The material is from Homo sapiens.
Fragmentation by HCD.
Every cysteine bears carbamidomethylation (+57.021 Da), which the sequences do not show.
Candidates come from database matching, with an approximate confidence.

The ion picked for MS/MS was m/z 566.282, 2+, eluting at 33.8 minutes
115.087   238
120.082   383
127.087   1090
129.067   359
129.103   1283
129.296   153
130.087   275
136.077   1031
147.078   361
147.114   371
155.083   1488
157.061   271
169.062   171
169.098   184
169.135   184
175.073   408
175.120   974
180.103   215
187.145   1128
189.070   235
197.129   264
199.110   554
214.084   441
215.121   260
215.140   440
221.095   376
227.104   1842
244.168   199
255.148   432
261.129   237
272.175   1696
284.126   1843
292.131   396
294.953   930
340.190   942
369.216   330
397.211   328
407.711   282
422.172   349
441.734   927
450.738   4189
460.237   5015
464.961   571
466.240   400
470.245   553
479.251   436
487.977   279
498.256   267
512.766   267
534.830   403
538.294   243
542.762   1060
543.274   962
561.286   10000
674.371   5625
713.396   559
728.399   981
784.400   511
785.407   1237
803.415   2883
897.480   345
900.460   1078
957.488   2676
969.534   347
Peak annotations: 175.120 = y1, 272.175 = y2, 460.237 = y4, 561.286 = y5, 674.371 = y6, 803.415 = y7, 900.460 = y8, 450.738 = y8 2+, 957.488 = y9, 479.251 = y9 2+, 175.073 = b2, 255.148 = y2-NH3, 543.274 = y5-H2O, 785.407 = y7-H2O, 441.734 = y8-H2O 2+, 470.245 = y9-H2O 2+, 157.061 = b2-H2O, 214.084 = b3-H2O, 147.078 = a2, 127.087 = int. GP-CO, 155.083 = int. GP, 187.145 = int. LT-CO, 189.070 = int. GM, 197.129 = int. LT-H2O, 199.110 = int. PE-CO, 215.140 = int. LT, 227.104 = int. PE, 284.126 = int. GPE, 340.190 = int. PEL, 397.211 = int. GPEL, 498.256 = int. PELTG
Interpretation: SSGPELTGMPR [0.99]
Intensity explained: 78% | Bond coverage: 8 of 10 | From protein: Ciliated left-right organizer ZP-N domains-containing protein (CIROZ, Q8N9H9) | Position in protein: 682-692 | Organism: Homo sapiens | Measured neutral mass: 1130.549 Da